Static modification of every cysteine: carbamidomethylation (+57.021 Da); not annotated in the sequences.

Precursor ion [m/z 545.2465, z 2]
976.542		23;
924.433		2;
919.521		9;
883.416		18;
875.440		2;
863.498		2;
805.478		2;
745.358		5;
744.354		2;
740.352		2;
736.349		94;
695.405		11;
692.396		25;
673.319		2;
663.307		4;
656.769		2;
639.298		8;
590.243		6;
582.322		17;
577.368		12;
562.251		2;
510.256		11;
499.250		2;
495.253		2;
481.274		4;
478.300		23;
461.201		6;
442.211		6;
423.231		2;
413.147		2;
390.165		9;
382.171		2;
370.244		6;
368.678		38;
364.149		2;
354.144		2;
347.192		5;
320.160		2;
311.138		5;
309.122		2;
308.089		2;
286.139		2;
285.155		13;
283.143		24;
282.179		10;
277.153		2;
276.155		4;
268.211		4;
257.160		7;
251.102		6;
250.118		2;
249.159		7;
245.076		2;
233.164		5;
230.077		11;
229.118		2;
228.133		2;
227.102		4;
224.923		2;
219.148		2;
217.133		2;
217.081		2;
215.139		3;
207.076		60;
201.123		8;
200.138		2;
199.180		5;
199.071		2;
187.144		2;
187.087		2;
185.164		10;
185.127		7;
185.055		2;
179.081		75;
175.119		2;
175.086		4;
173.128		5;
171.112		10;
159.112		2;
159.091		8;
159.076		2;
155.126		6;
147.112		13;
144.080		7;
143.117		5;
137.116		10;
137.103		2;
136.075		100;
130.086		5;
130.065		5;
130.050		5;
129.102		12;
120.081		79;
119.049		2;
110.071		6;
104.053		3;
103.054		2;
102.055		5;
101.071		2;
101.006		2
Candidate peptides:
1. (carb)-YFPEYAEK | very strong
Modified residues: carbamylation on the N-terminus
Formula: C52H68N10O16
Precursor error: -2.8 ppm
Taxon: Homo sapiens
Order taken from the database: none
Identified fragments:
136.075	immonium Y
736.349	y6
120.081	immonium F
179.081	a1
207.076	b1
368.678	y6++
883.416	y7
147.112	y1
129.102	y1-H2O
510.256	y4
390.165	PEY internal
639.298	y5
442.211	y7++
590.243	PEYAE internal
461.201	PEYA internal
102.055	immonium E
130.086	y1-NH3
347.192	y3
227.102	PE internal
276.155	y2
354.144	b2
364.149	EYA internal

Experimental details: The sample derives from Homo sapiens. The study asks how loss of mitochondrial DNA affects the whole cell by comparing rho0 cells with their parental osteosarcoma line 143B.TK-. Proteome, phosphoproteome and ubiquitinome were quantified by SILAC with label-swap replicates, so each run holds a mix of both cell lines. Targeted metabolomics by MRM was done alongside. Sample conditions: material: cells; strain: 143B.TK- and its rho0 derivative (mixed); method: SILAC labelling, Q Exactive; silac mix: rho0 cells versus parental 143B.TK- cells; fraction: pH 6. Proteolytic enzyme: trypsin. The fragments were produced by HCD.